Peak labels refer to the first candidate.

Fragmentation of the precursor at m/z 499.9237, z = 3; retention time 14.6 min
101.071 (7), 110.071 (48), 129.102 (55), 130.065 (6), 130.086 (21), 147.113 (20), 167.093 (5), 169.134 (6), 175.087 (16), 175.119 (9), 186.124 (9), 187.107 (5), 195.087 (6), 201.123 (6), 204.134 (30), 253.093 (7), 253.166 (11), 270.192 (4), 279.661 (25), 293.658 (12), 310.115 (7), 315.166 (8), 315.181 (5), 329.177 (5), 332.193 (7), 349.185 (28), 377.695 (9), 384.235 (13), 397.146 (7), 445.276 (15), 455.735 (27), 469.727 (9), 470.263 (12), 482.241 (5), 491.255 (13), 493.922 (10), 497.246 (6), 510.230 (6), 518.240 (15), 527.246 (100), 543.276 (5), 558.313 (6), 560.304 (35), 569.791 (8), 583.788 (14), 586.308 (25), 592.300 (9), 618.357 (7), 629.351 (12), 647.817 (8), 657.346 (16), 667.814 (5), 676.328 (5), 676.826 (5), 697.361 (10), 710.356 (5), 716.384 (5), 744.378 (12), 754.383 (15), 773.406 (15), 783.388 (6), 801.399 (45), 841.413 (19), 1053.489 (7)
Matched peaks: 147.113 is y1+ +K | 204.134 is y2+ +G | 332.193 is y3+ +Q | 445.276 is y4+ +L | 560.304 is y5+ +D | 697.361 is y6+ +H | 349.185 is y6++ | 754.383 is y7+ +G | 377.695 is y7++ | 841.413 is y8+ +S | 270.192 is b2+ +LR | 384.235 is b3+ +N | 586.308 is b4+ +W[Oxidation] | 293.658 is b4++ | 657.346 is b5+ +A | 329.177 is b5++ | 744.378 is b6+ +S | 801.399 is b7+ +G | 1053.489 is b9+ +HD | 527.246 is b9++ | 583.788 is b10++ +L | 647.817 is b11++ +Q | 676.328 is b12++ +G | 129.102 is y1-H2O+ | 130.086 is y1-NH3+ | 186.124 is y2-H2O+ | 187.107 is y2-NH3+ | 315.166 is y3-NH3+ | 543.276 is y5-NH3+ | 253.166 is b2-NH3+ | 783.388 is b7-H2O+ | 518.240 is b9-H2O++ | 667.814 is b12-NH3++ | 558.313 is a4+ | 629.351 is a5+ | 716.384 is a6+ | 773.406 is a7+ | 493.922 is precursor-H2O+++ | 167.093 is int GH-CO | 195.087 is int GH | 253.093 is int HD | 310.115 is int GHD | 397.146 is int SGHD | 101.071 is imm Q | 110.071 is imm H | 676.826 is b12++ isotope
Assignment: LRNW[Oxidation]ASGHDLQGK
Posterior probability: 90%
PTMs: oxidation on W4
Chemical formula: C64H100N22O20
Theoretical neutral mass: 1496.7484 Da
From protein: NADH dehydrogenase [ubiquinone] 1 alpha subcomplex subunit 7 (NDUFA7, O95182)
Protein positions: 11-23
Taxon: Homo sapiens
Neutral mass: 1496.749 Da

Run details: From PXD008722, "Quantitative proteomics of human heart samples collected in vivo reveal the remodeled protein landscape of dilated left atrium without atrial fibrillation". The biological source of the sample is Homo sapiens. Experimental condition: material: right atrium biopsy; clinical group: mitral valve regurgitation; fraction: 7. Proteins were subjected to digestion with trypsin. Spectra were acquired by HCD fragmentation; the instrument was Q Exactive.